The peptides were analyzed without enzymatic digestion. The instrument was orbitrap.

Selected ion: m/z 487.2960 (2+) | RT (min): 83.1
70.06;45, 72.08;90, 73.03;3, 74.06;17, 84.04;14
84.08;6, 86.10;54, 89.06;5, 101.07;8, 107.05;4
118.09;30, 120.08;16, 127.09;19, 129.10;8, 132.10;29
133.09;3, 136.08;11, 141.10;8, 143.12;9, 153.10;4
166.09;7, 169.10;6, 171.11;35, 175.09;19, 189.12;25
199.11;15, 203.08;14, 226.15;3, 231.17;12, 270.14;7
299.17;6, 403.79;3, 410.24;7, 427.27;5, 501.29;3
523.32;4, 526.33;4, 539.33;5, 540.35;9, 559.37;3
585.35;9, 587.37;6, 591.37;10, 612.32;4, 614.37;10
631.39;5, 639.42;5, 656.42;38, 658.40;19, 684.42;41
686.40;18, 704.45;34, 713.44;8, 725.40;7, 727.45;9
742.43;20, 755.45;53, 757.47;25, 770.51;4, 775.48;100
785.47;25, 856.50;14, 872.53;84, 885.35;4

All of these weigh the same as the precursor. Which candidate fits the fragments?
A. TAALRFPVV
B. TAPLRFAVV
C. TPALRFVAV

The answer is TPALRFVAV, option C. Matched b and y fragment ions: 3 for A, 8 for B and 12 for C.

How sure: 0.99
Ion assignments: immonium P 70.06 | immonium V 72.08 | a1 74.06 | immonium L/I 86.10 | y1 118.09 | immonium F 120.08 | PA-CO internal 141.10 | PA internal 169.10 | a2 171.11 | y2 189.12 | b2 199.11 | b3 270.14 | b5 539.33 | PALRF internal 585.35 | y5 591.37 | a6 658.40 | PALRFV internal 684.42 | b6 686.40 | y6 704.45 | a7 757.47 | y7 775.48 | b7 785.47 | b8 856.50 | y8 872.53